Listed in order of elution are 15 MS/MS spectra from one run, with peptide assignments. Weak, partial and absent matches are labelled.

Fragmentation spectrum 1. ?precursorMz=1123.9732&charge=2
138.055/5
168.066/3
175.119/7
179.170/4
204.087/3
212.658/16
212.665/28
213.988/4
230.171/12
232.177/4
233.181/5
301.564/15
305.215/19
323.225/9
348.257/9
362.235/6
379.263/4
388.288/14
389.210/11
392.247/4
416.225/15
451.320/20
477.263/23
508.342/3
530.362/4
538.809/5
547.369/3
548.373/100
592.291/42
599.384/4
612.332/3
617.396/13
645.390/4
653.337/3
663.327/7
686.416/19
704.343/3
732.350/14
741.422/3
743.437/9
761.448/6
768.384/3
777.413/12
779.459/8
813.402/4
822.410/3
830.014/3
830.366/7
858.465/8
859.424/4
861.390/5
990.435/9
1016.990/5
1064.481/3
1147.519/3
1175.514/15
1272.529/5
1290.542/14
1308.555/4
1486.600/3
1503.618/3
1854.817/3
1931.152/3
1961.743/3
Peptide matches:
#1 (+304.21)-GDDAS(+79.97)EEGQN(+0.98)GS(+79.97)SPK(+304.21) (likely, 80%)
#2 (+304.21)-GDDAS(+79.97)EEGQNGSS(+79.97)PK(+304.21) at M+1 (unlikely, 10%)
Peak identities under the best match:
mz,ion
305.215,intact tag
362.235,b1
451.320,y1
477.263,b2
530.362,y2-H2O
548.373,y2
592.291,b3
617.396,y3-H2O
663.327,b4
732.350,b5-H3PO4
761.448,y5-H3PO4
859.424,y5
861.390,b6-H3PO4
990.435,b7-H3PO4
1175.514,b9-H3PO4
1290.542,b10-H3PO4

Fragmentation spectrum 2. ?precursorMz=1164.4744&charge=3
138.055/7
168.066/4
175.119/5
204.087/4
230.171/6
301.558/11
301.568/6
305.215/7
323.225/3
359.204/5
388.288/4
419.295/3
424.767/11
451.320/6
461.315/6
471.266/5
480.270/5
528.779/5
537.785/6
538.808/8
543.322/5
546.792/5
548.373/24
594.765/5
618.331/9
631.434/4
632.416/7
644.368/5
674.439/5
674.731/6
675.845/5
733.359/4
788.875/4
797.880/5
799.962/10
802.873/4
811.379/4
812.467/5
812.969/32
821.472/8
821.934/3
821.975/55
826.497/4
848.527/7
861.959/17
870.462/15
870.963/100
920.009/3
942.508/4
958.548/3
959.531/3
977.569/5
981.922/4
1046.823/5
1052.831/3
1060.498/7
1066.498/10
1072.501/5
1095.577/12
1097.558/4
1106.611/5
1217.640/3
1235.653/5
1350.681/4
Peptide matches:
#1 (+304.21)-RGRS(+79.97)TDDY(+79.97)S(+79.97)EADEDDEEEGK(+304.21)PSR (possible, 55%)
#2 (+304.21)-RGRST(+79.97)DDY(+79.97)S(+79.97)EADEDDEEEGK(+304.21)PSR (unlikely, 35%)
Positional isomers that this scan does not fully resolve.
Peak identities under the best match:
mz,ion
175.119,y1
305.215,intact tag
359.204,y3
424.767,y5++
461.315,b1
480.270,b6-H3PO4++
537.785,b7-H3PO4++
618.331,y8++
674.439,b3
675.845,y9++
733.359,y10++
788.875,y11-H2O++
797.880,y11++
848.527,y5
959.531,b6-H3PO4
977.569,y6
1106.611,y7
1217.640,y8-H2O
1235.653,y8
1350.681,y9

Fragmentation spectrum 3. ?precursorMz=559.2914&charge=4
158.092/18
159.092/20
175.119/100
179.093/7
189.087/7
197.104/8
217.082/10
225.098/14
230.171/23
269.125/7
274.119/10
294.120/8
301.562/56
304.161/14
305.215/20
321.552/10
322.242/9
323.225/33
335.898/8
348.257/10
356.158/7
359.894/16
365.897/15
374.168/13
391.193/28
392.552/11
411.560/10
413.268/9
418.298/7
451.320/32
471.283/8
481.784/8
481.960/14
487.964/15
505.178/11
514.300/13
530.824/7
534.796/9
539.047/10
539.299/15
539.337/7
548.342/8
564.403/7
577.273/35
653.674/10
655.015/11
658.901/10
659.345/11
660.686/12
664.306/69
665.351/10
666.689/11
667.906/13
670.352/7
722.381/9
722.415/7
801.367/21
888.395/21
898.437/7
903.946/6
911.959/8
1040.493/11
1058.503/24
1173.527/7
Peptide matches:
#1 (+304.21)-K(+304.21)RS(+79.97)N(+0.98)GLSHSWSER at M+1 (probable, 90%)
Modifications: a TMTpro tag on the N-terminus, a TMTpro tag on K1, phosphorylation on S3 and deamidation on N4
Formula: C80[13C]14H152N25[15N]4O31P
Explained intensity: 49%
Peak identities:
mz,ion
158.092,y1-NH3
159.092,imm(W)
175.119,y1
189.087,internal SE-CO
197.104,internal SH-CO
217.082,internal SE
225.098,internal SH
274.119,internal SW
304.161,y2
305.215,intact tag
374.168,y3-NH3
391.193,y3
392.552,b4+++
411.560,b5+++
539.337,b4-H3PO4++
577.273,y4
664.306,y5
667.906,b7-H3PO4++
801.367,y6
888.395,y7
1040.493,y9-H2O
1058.503,y9
1173.527,y10

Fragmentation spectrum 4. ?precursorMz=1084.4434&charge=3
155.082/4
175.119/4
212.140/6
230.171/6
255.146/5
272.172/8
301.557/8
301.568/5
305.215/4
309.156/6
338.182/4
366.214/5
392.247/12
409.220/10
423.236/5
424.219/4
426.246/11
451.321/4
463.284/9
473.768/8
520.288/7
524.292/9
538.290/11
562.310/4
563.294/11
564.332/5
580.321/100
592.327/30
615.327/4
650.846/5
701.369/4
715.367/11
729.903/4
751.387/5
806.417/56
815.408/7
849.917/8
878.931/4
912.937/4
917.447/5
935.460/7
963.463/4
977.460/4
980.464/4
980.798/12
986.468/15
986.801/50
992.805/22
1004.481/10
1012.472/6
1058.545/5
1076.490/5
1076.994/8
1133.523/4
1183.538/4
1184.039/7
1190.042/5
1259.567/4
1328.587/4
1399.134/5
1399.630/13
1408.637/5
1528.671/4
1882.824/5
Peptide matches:
#1 (+304.21)-SAEPTREPGAEAES(+79.97)GS(+79.97)ES(+79.97)EPEPGPGPR (confident, 98%)
Modifications: a TMTpro tag on the N-terminus, phosphorylation on S14, phosphorylation on S16 and phosphorylation on S18
Formula: C118[13C]7H199N34[15N]2O59P3
Explained intensity: 57%
Peak identities:
mz,ion
155.082,internal PG
175.119,y1
255.146,y2-NH3
272.172,y2
305.215,intact tag
309.156,internal PGPG
392.247,b1
409.220,y4-NH3
426.246,y4
463.284,b2
473.768,b6++
538.290,b7++
563.294,y6-NH3
564.332,a3
580.321,y6
592.327,b3
615.327,b9++
650.846,b10++
715.367,b11++
806.417,y8
815.408,b13++
849.917,b14-H3PO4++
917.447,y9-H2O
935.460,y9
1004.481,y10-H3PO4
1058.545,b7-NH3
1133.523,y11-H3PO4

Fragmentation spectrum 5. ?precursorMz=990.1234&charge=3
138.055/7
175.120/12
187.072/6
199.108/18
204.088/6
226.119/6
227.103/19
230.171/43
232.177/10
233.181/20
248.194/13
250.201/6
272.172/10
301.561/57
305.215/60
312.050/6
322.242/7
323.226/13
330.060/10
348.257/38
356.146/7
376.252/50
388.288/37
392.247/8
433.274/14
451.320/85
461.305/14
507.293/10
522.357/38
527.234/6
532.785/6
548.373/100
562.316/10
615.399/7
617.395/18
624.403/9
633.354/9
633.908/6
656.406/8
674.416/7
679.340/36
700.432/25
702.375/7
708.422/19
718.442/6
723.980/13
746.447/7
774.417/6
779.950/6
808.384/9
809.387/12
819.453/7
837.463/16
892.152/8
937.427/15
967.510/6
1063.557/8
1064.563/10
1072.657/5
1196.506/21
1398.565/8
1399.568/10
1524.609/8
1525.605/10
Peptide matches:
#1 (+304.21)-AMGDEESGDSDGS(+79.97)PK(+304.21)TS(+79.97)PK(+304.21) at M+1 (probable, 90%)
#2 (+304.21)-AMGDEESGDS(+79.97)DGSPK(+304.21)TS(+79.97)PK(+304.21) at M+1 (unlikely, 5%)
Positional isomers that this scan does not fully resolve.
Modifications: a TMTpro tag on the N-terminus, phosphorylation on S13, a TMTpro tag on K15, phosphorylation on S17 and a TMTpro tag on K19
Formula: C98[13C]21H196N24[15N]6O50P2S
Explained intensity: 46%
Peak identities under the best match:
mz,ion
305.215,intact tag
348.257,a1
376.252,b1
451.320,y1
507.293,b2
548.373,y2
617.395,y3-H3PO4
624.403,y6-H3PO4++
679.340,b4
718.442,y4-H3PO4
808.384,b5
809.387,b5 iso1
937.427,b6
1196.506,b9
1398.565,b11
1399.568,b11 iso1
1524.609,b13-H3PO4
1525.605,b13-H3PO4 iso1

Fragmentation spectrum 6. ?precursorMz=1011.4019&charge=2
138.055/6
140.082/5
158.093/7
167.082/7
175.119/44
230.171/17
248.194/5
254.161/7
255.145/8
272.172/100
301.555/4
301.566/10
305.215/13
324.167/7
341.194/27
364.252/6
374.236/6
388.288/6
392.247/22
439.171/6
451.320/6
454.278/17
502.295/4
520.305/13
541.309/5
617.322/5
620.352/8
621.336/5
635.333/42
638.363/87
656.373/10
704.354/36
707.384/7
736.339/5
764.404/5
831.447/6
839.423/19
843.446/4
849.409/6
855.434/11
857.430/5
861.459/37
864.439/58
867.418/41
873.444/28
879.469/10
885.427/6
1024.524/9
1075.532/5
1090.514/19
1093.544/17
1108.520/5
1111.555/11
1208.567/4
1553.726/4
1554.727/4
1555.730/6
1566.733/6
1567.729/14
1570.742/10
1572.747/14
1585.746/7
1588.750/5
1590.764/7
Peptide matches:
#1 (+304.21)-SQDS(+79.97)YPGS(+79.97)PSLS(+79.97)PR (probable, 90%)
#2 (+304.21)-SQDS(+79.97)Y(+79.97)PGSPSLS(+79.97)PR (unlikely, 5%)
Positional isomers that this scan does not fully resolve.
Modifications: a TMTpro tag on the N-terminus, phosphorylation on S4, phosphorylation on S8 and phosphorylation on S12
Formula: C70[13C]7H124N19[15N]2O36P3
Explained intensity: 52%
Peak identities under the best match:
mz,ion
158.093,y1-NH3
175.119,y1
254.161,y2-H2O
255.145,y2-NH3
272.172,y2
305.215,intact tag
341.194,y3-H3PO4
364.252,a1
392.247,b1
439.171,y3
454.278,y4-H3PO4
502.295,b2-H2O
520.305,b2
541.309,y5-H3PO4
617.322,b3-H2O
635.333,b3
638.363,y6-H3PO4
704.354,b4-H3PO4
736.339,y6
867.418,b5-H3PO4

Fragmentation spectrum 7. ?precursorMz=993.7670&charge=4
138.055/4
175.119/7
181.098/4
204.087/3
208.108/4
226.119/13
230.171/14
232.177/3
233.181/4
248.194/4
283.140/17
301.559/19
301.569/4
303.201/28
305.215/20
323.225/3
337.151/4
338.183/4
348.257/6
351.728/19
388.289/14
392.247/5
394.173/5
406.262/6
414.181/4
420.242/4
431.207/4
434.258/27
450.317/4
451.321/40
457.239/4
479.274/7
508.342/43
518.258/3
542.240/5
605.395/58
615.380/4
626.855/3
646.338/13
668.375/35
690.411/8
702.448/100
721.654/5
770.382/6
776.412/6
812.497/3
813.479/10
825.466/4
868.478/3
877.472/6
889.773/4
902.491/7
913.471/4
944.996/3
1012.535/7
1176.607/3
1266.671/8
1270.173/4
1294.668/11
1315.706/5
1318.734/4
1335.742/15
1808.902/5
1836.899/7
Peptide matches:
#1 (+304.21)-EPDSSK(+304.21)T(+79.97)PPQRPPPQGGPGQPQGMQPPGK(+304.21) at M+2 (unlikely, 30%)
#2 (+304.21)-EPDSSK(+304.21)T(+79.97)PPQRPPPQ(+0.98)GGPGQPQGMQPPGK(+304.21) at M+1 (unlikely, 15%)
#3 (+304.21)-EPDSSK(+304.21)T(+79.97)PPQ(+0.98)RPPPQGGPGQPQGMQPPGK(+304.21) at M+1 (unlikely, 15%)
#4 (+304.21)-EPDSSK(+304.21)T(+79.97)PPQRPPPQGGPGQ(+0.98)PQGMQPPGK(+304.21) at M+1 (unlikely, 15%)
Deamidation and a 13C precursor both add about 1 Da.
Peak identities under the best match:
mz,ion
226.119,internal PQ
283.140,internal PQG
303.201,y3++
305.215,intact tag
351.728,y4++
406.262,a1
414.181,internal PQGM
434.258,b1
451.321,y1
479.274,internal PPQR
508.342,y2
542.240,internal PQGMQ
605.395,y3
626.855,b6++
646.338,b3
668.375,b7-H3PO4++
702.448,y4
813.479,y5-NH3
1335.742,b7-H3PO4

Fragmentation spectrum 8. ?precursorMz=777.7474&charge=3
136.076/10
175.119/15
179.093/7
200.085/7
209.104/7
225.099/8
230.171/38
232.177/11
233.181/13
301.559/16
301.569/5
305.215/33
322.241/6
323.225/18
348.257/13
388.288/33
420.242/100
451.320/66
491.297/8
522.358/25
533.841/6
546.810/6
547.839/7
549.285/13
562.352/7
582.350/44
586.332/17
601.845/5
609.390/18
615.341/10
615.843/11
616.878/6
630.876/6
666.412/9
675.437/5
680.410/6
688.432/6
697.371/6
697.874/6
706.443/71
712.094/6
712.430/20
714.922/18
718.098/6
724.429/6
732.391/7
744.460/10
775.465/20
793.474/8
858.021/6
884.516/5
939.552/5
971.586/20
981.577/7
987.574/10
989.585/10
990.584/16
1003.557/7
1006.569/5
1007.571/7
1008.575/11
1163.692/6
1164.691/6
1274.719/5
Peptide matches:
#1 (+304.21)-VGTLS(+79.97)ETHERIGTDK(+304.21) (possible, 45%)
Peak identities:
mz,ion
305.215,intact tag
451.320,y1
562.352,b3
675.437,b4
724.429,y4
744.460,b5-H3PO4

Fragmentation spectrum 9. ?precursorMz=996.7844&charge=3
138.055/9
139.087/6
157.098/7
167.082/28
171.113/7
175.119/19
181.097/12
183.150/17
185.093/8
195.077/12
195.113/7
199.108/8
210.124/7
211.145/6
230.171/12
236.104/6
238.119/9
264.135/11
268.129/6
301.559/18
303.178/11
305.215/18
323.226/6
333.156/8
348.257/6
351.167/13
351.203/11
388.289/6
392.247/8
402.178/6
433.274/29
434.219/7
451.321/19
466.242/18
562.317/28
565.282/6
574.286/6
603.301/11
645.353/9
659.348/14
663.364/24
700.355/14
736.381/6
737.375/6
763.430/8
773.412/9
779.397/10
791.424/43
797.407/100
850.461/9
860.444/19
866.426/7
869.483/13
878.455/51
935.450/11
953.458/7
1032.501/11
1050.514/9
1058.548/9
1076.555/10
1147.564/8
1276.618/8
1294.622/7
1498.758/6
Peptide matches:
#1 (+304.21)-QETQSPTMSPLAS(+79.97)PPSS(+79.97)PPHYQR at M+1 (probable, 95%)
Modifications: a TMTpro tag on the N-terminus, phosphorylation on S13 and phosphorylation on S17
Formula: C116[13C]7H194N32[15N]2O46P2S
Explained intensity: 69%
Peak identities:
mz,ion
157.098,internal SP-CO
167.082,internal SP-H2O
171.113,internal PT-CO
175.119,y1
181.097,internal PT-H2O
183.150,internal PL-CO
185.093,internal SP
195.113,internal PP
199.108,internal PT
211.145,internal PL
303.178,y2
305.215,intact tag
433.274,b1
466.242,y3
562.317,b2
574.286,y10-H3PO4++
603.301,y4
645.353,b3-H2O
663.364,b3
700.355,y5
763.430,a4
773.412,b4-H2O
791.424,b4
797.407,y6
850.461,a5
860.444,b5-H2O
866.426,y7-H3PO4
878.455,b5
953.458,y8-H3PO4
1050.514,y9-H3PO4
1058.548,b7-H2O
1076.555,b7
1147.564,y10-H3PO4
1276.618,b9-H2O
1294.622,b9

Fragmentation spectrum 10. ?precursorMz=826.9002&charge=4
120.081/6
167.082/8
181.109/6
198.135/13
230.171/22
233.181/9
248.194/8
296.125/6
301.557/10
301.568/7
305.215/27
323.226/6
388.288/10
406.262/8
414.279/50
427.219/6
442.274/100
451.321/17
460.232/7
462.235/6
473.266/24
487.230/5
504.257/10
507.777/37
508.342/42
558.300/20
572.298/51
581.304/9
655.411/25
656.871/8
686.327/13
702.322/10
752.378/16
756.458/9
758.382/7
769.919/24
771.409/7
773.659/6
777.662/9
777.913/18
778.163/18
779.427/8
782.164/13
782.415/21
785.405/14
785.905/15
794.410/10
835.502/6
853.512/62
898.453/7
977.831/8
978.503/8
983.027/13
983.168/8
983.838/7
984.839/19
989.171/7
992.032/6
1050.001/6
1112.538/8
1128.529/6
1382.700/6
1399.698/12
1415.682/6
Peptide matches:
#1 (+304.21)-HPSYRS(+79.97)EPSLEPESFRS(+79.97)PTFGK(+304.21) at M+1 (probable, 95%)
Modifications: a TMTpro tag on the N-terminus, phosphorylation on S6, phosphorylation on S17 and a TMTpro tag on K22
Formula: C129[13C]14H219N33[15N]4O48P2
Explained intensity: 57%
Peak identities:
mz,ion
120.081,imm(F)
305.215,intact tag
414.279,a1
427.219,internal EPSL
442.274,b1
451.321,y1
473.266,b5++
504.257,internal PSYR
507.777,b6-H3PO4++
508.342,y2
572.298,b7-H3PO4++
655.411,y3
656.871,y9-H3PO4++
756.458,y4
769.919,y11-H3PO4++
771.409,b4-H2O
785.405,b11-H3PO4++
785.905,b11-H3PO4++ iso1
835.502,y5-H2O
853.512,y5
898.453,b13-H3PO4++
983.027,y15-H3PO4++

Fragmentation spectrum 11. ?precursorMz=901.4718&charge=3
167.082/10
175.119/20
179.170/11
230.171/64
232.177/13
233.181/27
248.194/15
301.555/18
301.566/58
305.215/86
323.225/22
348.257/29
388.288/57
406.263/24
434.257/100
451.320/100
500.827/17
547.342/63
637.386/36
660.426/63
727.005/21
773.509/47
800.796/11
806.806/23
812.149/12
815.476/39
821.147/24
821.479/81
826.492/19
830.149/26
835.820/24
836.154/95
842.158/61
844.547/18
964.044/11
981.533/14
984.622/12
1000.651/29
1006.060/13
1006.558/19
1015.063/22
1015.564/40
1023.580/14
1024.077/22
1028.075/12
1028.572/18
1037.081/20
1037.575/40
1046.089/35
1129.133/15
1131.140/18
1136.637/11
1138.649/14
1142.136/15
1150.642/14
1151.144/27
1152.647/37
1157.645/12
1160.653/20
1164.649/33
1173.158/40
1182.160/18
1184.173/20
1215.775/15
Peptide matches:
#1 (+304.21)-ELLLARPTSRT(+79.97)S(+79.97)FQGEK(+304.21) at M+1 (unlikely, 20%)
#2 (+304.21)-ELLLARPTS(+79.97)RTS(+79.97)FQGEK(+304.21) at M+1 (unlikely, 20%)
#3 (+304.21)-ELLLARPTS(+79.97)RT(+79.97)SFQGEK(+304.21) at M+1 (unlikely, 15%)
#4 (+304.21)-ELLLARPT(+79.97)S(+79.97)RTSFQGEK(+304.21) at M+1 (unlikely, 10%)
Positional isomers that this scan does not fully resolve.
Peak identities under the best match:
mz,ion
305.215,intact tag
406.263,a1
434.257,b1
451.320,y1
500.827,b6++
547.342,b2
637.386,y3
660.426,b3
773.509,b4
844.547,b5
981.533,y6-H3PO4
1000.651,b6

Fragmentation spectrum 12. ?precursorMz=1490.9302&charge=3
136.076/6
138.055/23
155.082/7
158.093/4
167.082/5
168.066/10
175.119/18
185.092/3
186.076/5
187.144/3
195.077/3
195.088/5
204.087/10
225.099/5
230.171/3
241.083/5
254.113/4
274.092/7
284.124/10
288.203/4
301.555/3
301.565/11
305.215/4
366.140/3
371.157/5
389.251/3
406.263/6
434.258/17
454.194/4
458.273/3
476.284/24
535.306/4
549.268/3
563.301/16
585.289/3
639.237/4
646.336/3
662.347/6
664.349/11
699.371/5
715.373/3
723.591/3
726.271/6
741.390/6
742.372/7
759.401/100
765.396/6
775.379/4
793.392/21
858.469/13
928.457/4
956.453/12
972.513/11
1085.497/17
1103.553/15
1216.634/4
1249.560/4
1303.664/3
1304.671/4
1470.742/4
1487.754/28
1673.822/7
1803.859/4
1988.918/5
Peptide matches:
#1 (+304.21)-EETEYEYS(+79.97)GS(+79.97)EEEDDSHGEEGEPSSIMNVPGESTLR at M+2 (unlikely, 25%)
#2 (+304.21)-EETEYEYS(+79.97)GSEEEDDS(+79.97)HGEEGEPSSIMNVPGESTLR at M+2 (unlikely, 25%)
#3 (+304.21)-EETEYEYSGS(+79.97)EEEDDS(+79.97)HGEEGEPSSIMNVPGESTLR at M+2 (unlikely, 20%)
#4 (+304.21)-EETEYEY(+79.97)S(+79.97)GSEEEDDSHGEEGEPSSIMNVPGESTLR at M+2 (unlikely, 10%)
Positional isomers that this scan does not fully resolve.
Peak identities under the best match:
mz,ion
136.076,imm(Y)
155.082,internal PG
158.093,y1-NH3
167.082,internal PS-H2O
175.119,y1
185.092,internal PS
195.088,internal HG
225.099,internal SH
284.124,internal GEP
288.203,y2
305.215,intact tag
371.157,internal GEPS
389.251,y3
406.263,a1
434.258,b1
458.273,y4-H2O
476.284,y4
535.306,a2
563.301,b2
585.289,internal PGESTL
646.336,b3-H2O
662.347,y6
664.349,b3
741.390,y7-H2O
742.372,y7-NH3
759.401,y7
765.396,a4
775.379,b4-H2O
793.392,b4
858.469,y8
928.457,a5
956.453,b5
972.513,y9
1085.497,b6
1103.553,y10
1216.634,y11
1303.664,y12
1304.671,y12 iso1
1487.754,y14
1673.822,y16
1988.918,y19

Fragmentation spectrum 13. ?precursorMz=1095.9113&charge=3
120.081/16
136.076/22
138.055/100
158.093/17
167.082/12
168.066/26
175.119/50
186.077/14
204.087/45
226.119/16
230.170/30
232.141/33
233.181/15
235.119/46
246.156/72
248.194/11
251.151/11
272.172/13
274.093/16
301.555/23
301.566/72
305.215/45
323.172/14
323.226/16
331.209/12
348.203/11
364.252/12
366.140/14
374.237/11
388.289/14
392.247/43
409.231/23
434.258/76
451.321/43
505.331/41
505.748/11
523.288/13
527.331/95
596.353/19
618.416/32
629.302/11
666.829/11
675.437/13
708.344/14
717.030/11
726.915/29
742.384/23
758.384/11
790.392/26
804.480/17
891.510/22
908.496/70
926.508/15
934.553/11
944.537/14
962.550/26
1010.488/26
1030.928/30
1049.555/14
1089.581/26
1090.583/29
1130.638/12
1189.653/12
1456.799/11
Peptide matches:
#1 (+304.21)-SLLGESAPALHLNK(+304.21)GT(+79.97)PSQS(+79.97)PVVGR at M+2 (probable, 95%)
Modifications: a TMTpro tag on the N-terminus, a TMTpro tag on K14, phosphorylation on T16 and phosphorylation on S20
Formula: C125[13C]14H235N35[15N]4O47P2
Explained intensity: 35%
Peak identities:
mz,ion
158.093,y1-NH3
175.119,y1
232.141,y2
305.215,intact tag
331.209,y3
364.252,a1
392.247,b1
505.331,b2
527.331,y5
596.353,y6-H3PO4
618.416,b3
675.437,b4
804.480,b5
891.510,b6
908.496,y9-H3PO4
934.553,a7
944.537,b7-H2O
962.550,b7
1130.638,b9

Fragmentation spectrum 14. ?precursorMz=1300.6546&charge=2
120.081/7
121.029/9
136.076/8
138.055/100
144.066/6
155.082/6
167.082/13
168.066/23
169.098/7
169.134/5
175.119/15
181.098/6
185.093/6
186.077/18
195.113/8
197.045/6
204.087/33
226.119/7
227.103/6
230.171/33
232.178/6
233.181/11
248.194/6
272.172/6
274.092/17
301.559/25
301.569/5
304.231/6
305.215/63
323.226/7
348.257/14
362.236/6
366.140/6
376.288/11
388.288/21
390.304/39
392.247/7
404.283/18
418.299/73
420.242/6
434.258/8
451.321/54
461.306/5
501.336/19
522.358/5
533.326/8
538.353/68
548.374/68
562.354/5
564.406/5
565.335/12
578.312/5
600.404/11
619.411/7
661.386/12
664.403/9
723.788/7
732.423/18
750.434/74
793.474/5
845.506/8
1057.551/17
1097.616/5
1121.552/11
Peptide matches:
#1 (+304.21)-VEQALS(+79.97)EVAS(+79.97)SLQSSAPK(+304.21) at M+1 (possible, 40%)
#2 (+304.21)-VEQALS(+79.97)EVASS(+79.97)LQSSAPK(+304.21) at M+1 (unlikely, 25%)
#3 (+304.21)-VEQALSEVAS(+79.97)S(+79.97)LQSSAPK(+304.21) at M+1 (unlikely, 15%)
Positional isomers that this scan does not fully resolve.
Peak identities under the best match:
mz,ion
305.215,intact tag
376.288,a1
404.283,b1
451.321,y1
533.326,b2
548.374,y2
619.411,y3
661.386,b3
732.423,b4
793.474,y5
845.506,b5

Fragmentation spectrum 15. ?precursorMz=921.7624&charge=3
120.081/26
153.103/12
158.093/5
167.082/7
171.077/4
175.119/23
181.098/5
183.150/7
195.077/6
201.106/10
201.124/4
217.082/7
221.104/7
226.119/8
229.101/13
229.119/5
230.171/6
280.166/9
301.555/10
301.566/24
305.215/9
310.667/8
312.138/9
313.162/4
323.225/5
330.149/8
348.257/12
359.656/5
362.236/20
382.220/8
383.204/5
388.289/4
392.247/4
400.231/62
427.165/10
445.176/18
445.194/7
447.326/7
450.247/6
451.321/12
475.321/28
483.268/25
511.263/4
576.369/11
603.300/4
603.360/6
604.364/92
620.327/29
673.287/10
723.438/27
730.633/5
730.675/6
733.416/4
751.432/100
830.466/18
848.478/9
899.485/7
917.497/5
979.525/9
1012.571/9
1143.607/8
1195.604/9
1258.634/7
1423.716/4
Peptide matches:
#1 (+304.21)-GLEFPMTDLDMLS(+79.97)PIHT(+79.97)PQR at M+1 (probable, 90%)
Modifications: a TMTpro tag on the N-terminus, phosphorylation on S13 and phosphorylation on T17
Formula: C109[13C]7H187N27[15N]2O40P2S2
Explained intensity: 73%
Peak identities:
mz,ion
120.081,imm(F)
158.093,y1-NH3
175.119,y1
201.106,internal PM-CO
201.124,internal DL-CO
217.082,internal TD
226.119,internal PQ
229.101,internal PM
229.119,internal DL
305.215,intact tag
310.667,y5-H3PO4++
312.138,internal PMT-H2O
330.149,internal PMT
359.656,y5++
362.236,b1
382.220,y3-H2O
383.204,y3-NH3
400.231,y3
445.176,internal PMTD
445.194,internal TDLD
447.326,a2
475.321,b2
483.268,y4-H3PO4
576.369,a3
604.364,b3
620.327,y5-H3PO4
673.287,internal PMTDLD
723.438,a4
733.416,b4-H2O
751.432,b4
848.478,b5
979.525,b6
1195.604,b8
1423.716,b10

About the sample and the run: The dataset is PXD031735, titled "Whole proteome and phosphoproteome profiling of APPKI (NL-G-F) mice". The biological material was derived from Mus musculus. Brains lysed, digested, labeled with 16 TMT tags and pooled; basic pH RP fractionation, 95% phosphopeptide enrichment and 5% whole proteome; nano-LC 2.5 h (proteome) or 4 h (phospho) gradient on Q Exactive HF. Conditions of this sample: material: brain. Digestion enzyme: trypsin. Data were collected with HCD fragmentation on Q Exactive HF.